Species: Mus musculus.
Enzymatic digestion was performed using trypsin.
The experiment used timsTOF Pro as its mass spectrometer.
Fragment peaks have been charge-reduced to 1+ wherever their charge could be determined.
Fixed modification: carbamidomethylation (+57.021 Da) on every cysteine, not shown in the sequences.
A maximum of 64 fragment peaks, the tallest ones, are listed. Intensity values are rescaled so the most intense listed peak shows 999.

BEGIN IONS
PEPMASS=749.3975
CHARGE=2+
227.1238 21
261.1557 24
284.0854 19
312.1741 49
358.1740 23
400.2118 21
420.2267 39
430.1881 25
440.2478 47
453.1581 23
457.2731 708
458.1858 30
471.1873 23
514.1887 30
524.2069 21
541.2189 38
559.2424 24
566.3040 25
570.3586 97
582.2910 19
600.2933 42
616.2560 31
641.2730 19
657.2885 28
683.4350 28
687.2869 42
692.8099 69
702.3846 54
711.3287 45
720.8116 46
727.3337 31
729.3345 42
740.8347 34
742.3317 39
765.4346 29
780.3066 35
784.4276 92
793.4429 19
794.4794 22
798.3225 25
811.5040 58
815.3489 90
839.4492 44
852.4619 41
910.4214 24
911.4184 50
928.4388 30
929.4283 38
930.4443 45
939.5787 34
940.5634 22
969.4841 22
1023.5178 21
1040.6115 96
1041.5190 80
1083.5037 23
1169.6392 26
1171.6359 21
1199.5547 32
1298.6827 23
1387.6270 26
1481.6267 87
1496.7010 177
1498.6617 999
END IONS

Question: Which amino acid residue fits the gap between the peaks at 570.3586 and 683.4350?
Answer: Gap: 113.0764 | Match: leucine or isoleucine (L/I) | Residue mass: 113.0841

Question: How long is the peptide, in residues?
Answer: The peptide is 13 residues long.

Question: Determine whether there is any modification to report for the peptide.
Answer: No, none to report.

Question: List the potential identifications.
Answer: AQEETQQIIPVNK
Probability: 0.99

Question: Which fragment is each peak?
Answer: 261.1557 y2 | 457.2731 y4 | 570.3586 y5 | 683.4350 y6 | 811.5040 y7 | 939.5787 y8 | 1040.6115 y9 | 1169.6392 y10 | 1298.6827 y11 | 458.1858 b4 | 559.2424 b5 | 687.2869 b6 | 815.3489 b7 | 928.4388 b8 | 1041.5190 b9 | 440.2478 y4-NH3 | 794.4794 y7-NH3 | 541.2189 b5-H2O | 798.3225 b7-NH3 | 910.4214 b8-H2O | 911.4184 b8-NH3 | 1023.5178 b9-H2O | 430.1881 a4

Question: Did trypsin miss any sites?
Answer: No site was missed.

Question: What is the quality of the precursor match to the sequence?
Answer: The mass error is -2.0 ppm, as the calculated m/z is 749.3990.